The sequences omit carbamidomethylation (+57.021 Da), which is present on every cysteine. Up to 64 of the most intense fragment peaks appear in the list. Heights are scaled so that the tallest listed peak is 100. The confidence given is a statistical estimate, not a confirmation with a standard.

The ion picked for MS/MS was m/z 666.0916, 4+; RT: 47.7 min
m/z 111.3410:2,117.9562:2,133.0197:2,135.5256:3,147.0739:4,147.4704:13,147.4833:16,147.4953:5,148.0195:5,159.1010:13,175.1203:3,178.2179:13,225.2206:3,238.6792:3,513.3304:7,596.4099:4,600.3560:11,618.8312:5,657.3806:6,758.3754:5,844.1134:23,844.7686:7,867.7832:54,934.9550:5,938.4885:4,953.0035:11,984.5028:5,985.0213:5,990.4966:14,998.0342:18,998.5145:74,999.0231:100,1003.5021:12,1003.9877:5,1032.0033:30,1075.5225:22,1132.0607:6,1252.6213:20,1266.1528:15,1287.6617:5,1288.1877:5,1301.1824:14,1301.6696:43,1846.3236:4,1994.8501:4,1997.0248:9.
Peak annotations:
175.12,y1
159.10,z1
513.33,z4
600.36,z5
657.38,z6
938.49,z9
618.83,z12^2+
953.00,z18^2+
844.11,z24^3+
758.38,c7
934.96,c18^2+
1003.50,c19^2+
1032.00,c20^2+
1075.52,c21^2+
1132.06,c22^2+
1252.62,c24^2+
Interpretation: DETQGPLAM[Oxidation]TVHLLANSGHGSLLQR
Chance of being right: 90%
Chemical formula: C112H185N35O38S
Calculated mass: 2660.3340 Da
Order taken from the database: E2-L7, A8-L13, L14-N16, S17-G18, L23-Q24

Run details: Synthetic tryptic peptide pools, 1 h LC gradient, Orbitrap Fusion Lumos, DDA with HCD, ion trap CID, ETD fragmentation methods. Sample details: run type: standard; material: synthetic tryptic peptide pool. The spectra were recorded with ETD fragmentation. Material: synthetic peptides.